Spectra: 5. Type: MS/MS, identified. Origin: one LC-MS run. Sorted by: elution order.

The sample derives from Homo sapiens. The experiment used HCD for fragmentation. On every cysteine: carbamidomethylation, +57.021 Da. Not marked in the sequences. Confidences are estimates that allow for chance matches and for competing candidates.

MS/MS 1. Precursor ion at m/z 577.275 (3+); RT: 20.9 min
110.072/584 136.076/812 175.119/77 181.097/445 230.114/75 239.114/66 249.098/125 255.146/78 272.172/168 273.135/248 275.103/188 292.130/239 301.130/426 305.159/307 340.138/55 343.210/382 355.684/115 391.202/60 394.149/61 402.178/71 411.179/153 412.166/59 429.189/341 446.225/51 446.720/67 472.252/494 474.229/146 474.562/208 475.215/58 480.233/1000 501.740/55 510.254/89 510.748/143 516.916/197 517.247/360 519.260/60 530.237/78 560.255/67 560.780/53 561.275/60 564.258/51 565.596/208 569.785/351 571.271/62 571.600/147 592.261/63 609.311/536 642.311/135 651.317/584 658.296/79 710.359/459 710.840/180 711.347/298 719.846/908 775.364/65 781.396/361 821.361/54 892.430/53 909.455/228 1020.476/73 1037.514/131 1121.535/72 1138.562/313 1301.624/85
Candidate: YQHYTQQATHEAPR, probability 99%
PTMs: none | Theoretical neutral mass: 1728.7968 Da | Share of listed intensity explained: 84% | Species: Homo sapiens | Precursor neutral mass: 1728.803 Da
Labelled peaks: 175.119 [y1+], 272.172 [y2+], 343.210 [y3+], 472.252 [y4+], 609.311 [y5+], 305.159 [y5++], 710.359 [y6+], 355.684 [y6++], 781.396 [y7+], 391.202 [y7++], 909.455 [y8+], 1037.514 [y9+], 519.260 [y9++], 1138.562 [y10+], 569.785 [y10++], 1301.624 [y11+], 651.317 [y11++], 719.846 [y12++], 480.233 [y12+++], 292.130 [b2+], 429.189 [b3+], 821.361 [b6+], 411.179 [b6++], 475.215 [b7++], 255.146 [y2-NH3+], 892.430 [y8-NH3+], 446.225 [y8-H2O++], 446.720 [y8-NH3++], 510.254 [y9-H2O++], 510.748 [y9-NH3++], 1121.535 [y10-NH3+], 560.780 [y10-H2O++], 561.275 [y10-NH3++], 642.311 [y11-H2O++], 710.840 [y12-H2O++], 775.364 [y13-NH3++], 275.103 [b2-NH3+], 412.166 [b3-NH3+], 402.178 [b6-H2O++], 571.271 [p-H2O+++], 571.600 [p-NH3+++], 230.114 [internal TQ], 239.114 [internal TH], 273.135 [internal HY-CO], 301.130 [internal HY], 530.237 [internal QHYT], 110.072 [H immonium], 136.076 [Y immonium], 711.347 [y12-H2O++ iso1]

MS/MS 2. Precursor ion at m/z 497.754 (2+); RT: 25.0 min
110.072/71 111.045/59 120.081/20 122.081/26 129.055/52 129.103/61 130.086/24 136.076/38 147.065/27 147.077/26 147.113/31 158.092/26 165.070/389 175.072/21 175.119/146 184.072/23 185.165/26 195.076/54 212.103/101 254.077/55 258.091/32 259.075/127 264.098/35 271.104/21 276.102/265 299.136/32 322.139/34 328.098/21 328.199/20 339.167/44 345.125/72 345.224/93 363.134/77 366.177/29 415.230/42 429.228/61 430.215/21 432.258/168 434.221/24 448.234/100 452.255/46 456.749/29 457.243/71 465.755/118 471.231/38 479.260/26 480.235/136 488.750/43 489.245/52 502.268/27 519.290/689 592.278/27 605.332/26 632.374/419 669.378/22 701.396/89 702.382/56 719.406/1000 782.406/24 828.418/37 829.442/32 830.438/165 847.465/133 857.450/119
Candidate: M[+15.9949]QSISSGIR, probability 99%
PTMs: oxidation on M1 | Theoretical neutral mass: 993.4913 Da | Share of listed intensity explained: 67% | Species: Homo sapiens | Precursor neutral mass: 993.493 Da
Labelled peaks: 175.119 [y1+], 345.224 [y3+], 432.258 [y4+], 519.290 [y5+], 632.374 [y6+], 719.406 [y7+], 847.465 [y8+], 276.102 [b2+], 363.134 [b3+], 158.092 [y1-NH3+], 328.199 [y3-NH3+], 415.230 [y4-NH3+], 502.268 [y5-NH3+], 701.396 [y7-H2O+], 702.382 [y7-NH3+], 830.438 [y8-NH3+], 212.103 [b2-CH4SO+], 258.091 [b2-H2O+], 259.075 [b2-NH3+], 299.136 [b3-CH4SO+], 345.125 [b3-H2O+], 465.755 [p-CH4SO++], 488.750 [p-H2O++], 489.245 [p-NH3++], 147.077 [internal SS-CO], 175.072 [internal SS]

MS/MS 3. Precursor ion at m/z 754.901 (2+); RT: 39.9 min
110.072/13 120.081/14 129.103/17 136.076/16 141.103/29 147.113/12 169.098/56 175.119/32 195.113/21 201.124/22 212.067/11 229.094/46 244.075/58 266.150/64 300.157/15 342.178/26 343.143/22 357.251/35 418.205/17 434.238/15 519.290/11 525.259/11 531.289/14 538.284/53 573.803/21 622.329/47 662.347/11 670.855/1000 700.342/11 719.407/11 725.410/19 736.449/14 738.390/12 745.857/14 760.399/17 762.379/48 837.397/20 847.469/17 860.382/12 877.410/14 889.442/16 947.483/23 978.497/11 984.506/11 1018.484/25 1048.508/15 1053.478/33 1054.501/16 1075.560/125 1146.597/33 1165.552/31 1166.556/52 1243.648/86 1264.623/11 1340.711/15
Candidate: PAPPAPMQSISSGIR, probability 99%
PTMs: none | Theoretical neutral mass: 1507.7817 Da | Share of listed intensity explained: 70% | Species: Homo sapiens | Precursor neutral mass: 1507.787 Da
Labelled peaks: 175.119 [y1+], 519.290 [y5+], 719.407 [y7+], 847.469 [y8+], 978.497 [y9+], 1075.560 [y10+], 538.284 [y10++], 1146.597 [y11+], 573.803 [y11++], 1243.648 [y12+], 622.329 [y12++], 1340.711 [y13+], 670.855 [y13++], 169.098 [b2+], 266.150 [b3+], 434.238 [b5+], 531.289 [b6+], 662.347 [y13-NH3++], 141.103 [a2+], 195.113 [internal PP], 201.124 [internal SI]

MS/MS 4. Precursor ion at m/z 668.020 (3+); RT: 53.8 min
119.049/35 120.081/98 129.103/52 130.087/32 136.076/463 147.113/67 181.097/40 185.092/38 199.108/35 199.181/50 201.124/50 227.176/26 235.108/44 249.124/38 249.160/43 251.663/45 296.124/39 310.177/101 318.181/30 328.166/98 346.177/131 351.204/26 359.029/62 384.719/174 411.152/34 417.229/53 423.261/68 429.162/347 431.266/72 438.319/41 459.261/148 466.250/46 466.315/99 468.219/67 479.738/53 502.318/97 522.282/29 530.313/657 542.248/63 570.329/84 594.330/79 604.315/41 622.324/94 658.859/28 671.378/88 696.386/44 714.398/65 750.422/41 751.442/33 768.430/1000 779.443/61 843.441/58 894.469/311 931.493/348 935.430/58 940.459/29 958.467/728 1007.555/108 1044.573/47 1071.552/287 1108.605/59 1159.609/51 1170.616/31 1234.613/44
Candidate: [+42.0106]-VSRAAIQYINSYYINGK, probability 90%
PTMs: acetylation on the N-terminus | Theoretical neutral mass: 2001.0320 Da | Share of listed intensity explained: 49% | Species: Homo sapiens | Precursor neutral mass: 2001.038 Da
Labelled peaks: 147.113 [y1+], 318.181 [y3+], 431.266 [y4+], 594.330 [y5+], 958.467 [y8+], 479.738 [y8++], 1071.552 [y9+], 1234.613 [y10+], 768.430 [b7+], 384.719 [b7++], 931.493 [b8+], 466.250 [b8++], 1044.573 [b9+], 129.103 [y1-H2O+], 130.087 [y1-NH3+], 940.459 [y8-H2O+], 750.422 [b7-H2O+], 201.124 [a2+], 136.076 [Y immonium]

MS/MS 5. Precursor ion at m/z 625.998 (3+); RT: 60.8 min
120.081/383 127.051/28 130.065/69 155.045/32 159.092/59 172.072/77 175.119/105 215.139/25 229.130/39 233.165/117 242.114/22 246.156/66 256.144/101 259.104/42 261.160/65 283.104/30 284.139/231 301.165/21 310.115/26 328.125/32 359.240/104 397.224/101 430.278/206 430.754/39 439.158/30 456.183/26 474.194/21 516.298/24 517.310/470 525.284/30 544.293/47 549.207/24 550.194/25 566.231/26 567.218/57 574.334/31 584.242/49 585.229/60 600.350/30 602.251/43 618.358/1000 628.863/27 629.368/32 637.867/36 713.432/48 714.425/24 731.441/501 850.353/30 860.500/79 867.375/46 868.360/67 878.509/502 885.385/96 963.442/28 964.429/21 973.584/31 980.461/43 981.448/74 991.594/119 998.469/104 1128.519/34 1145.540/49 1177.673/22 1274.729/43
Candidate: GNSSQGAPWLFLTSALAR, probability 99%
PTMs: none | Theoretical neutral mass: 1874.9639 Da | Share of listed intensity explained: 91% | Species: Homo sapiens | Precursor neutral mass: 1874.972 Da
Labelled peaks: 175.119 [y1+], 246.156 [y2+], 359.240 [y3+], 430.278 [y4+], 517.310 [y5+], 618.358 [y6+], 731.441 [y7+], 878.509 [y8+], 991.594 [y9+], 1177.673 [y10+], 1274.729 [y11+], 637.867 [y11++], 172.072 [b2+], 259.104 [b3+], 474.194 [b5+], 602.251 [b7+], 885.385 [b9+], 998.469 [b10+], 1145.540 [b11+], 229.130 [y2-NH3+], 600.350 [y6-H2O+], 713.432 [y7-H2O+], 860.500 [y8-H2O+], 430.754 [y8-H2O++], 973.584 [y9-H2O+], 628.863 [y11-H2O++], 155.045 [b2-NH3+], 328.125 [b4-H2O+], 456.183 [b5-H2O+], 584.242 [b7-H2O+], 585.229 [b7-NH3+], 867.375 [b9-H2O+], 868.360 [b9-NH3+], 980.461 [b10-H2O+], 981.448 [b10-NH3+], 1128.519 [b11-NH3+], 215.139 [internal LT], 233.165 [internal LF-CO], 256.144 [internal PW-CO], 261.160 [internal LF], 284.139 [internal PW], 397.224 [internal PWL], 544.293 [internal PWLF], 120.081 [F immonium], 159.092 [W immonium], 629.368 [y11-H2O++ iso1]